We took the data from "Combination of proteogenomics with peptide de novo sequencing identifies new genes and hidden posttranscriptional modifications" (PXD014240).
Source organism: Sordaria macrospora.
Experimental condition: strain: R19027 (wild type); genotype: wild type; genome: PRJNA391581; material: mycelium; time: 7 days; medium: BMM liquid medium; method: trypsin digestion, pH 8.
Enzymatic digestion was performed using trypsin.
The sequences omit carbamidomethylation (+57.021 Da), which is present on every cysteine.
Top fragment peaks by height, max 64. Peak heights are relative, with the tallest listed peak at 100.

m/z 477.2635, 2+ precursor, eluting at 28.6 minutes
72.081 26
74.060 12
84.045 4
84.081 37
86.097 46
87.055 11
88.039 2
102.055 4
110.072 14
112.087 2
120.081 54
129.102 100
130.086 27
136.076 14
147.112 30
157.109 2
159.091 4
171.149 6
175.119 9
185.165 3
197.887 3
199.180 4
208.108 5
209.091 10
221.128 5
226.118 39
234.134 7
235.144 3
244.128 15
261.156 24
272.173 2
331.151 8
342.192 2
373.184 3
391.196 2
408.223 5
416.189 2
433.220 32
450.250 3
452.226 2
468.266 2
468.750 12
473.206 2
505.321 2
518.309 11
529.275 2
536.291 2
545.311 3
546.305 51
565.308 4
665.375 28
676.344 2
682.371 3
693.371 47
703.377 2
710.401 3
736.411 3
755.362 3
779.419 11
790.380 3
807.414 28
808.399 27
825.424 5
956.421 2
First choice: RFELFNK 0.99
Modifications: none
Molecular formula: C45H68N12O11
Calculated mass: 952.5131 Da
Mass error: -0.6 ppm
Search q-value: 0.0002
From protein: Structural maintenance of chromosomes protein (SMACR_04013, A0A8S8ZMK8)
Location: 1101-1107
Neutral mass: 952.512 Da
Residues whose order the peaks leave open: R1-E3
Assigned peaks:
72.081 26 unassigned
74.060 12 unassigned
84.045 4 immonium E-H2O
84.081 37 immonium K-NH3
86.097 46 immonium L/I
87.055 11 immonium N
88.039 2 unassigned
102.055 4 immonium E
110.072 14 unassigned
112.087 2 immonium R-NH3
120.081 54 immonium F
129.102 100 y1-H2O
130.086 27 y1-NH3
136.076 14 unassigned
147.112 30 y1
157.109 2 unassigned
159.091 4 unassigned
171.149 6 unassigned
175.119 9 unassigned
185.165 3 unassigned
197.887 3 unassigned
199.180 4 unassigned
208.108 5 unassigned
209.091 10 unassigned
221.128 5 unassigned
226.118 39 unassigned
234.134 7 unassigned
235.144 3 unassigned
244.128 15 y2-NH3
261.156 24 y2
272.173 2 unassigned
331.151 8 unassigned
342.192 2 unassigned
373.184 3 unassigned
391.196 2 y3-NH3
408.223 5 y3
416.189 2 b3-NH3
433.220 32 b3
450.250 3 unassigned
452.226 2 unassigned
468.266 2 unassigned
468.750 12 precursor-NH3++
473.206 2 unassigned
505.321 2 unassigned
518.309 11 a4
529.275 2 b4-NH3
536.291 2 unassigned
545.311 3 unassigned
546.305 51 b4
565.308 4 unassigned
665.375 28 a5
676.344 2 b5-NH3
682.371 3 unassigned
693.371 47 b5
703.377 2 unassigned
710.401 3 unassigned
736.411 3 unassigned
755.362 3 unassigned
779.419 11 a6
790.380 3 b6-NH3
807.414 28 b6
808.399 27 unassigned
825.424 5 unassigned
956.421 2 unassigned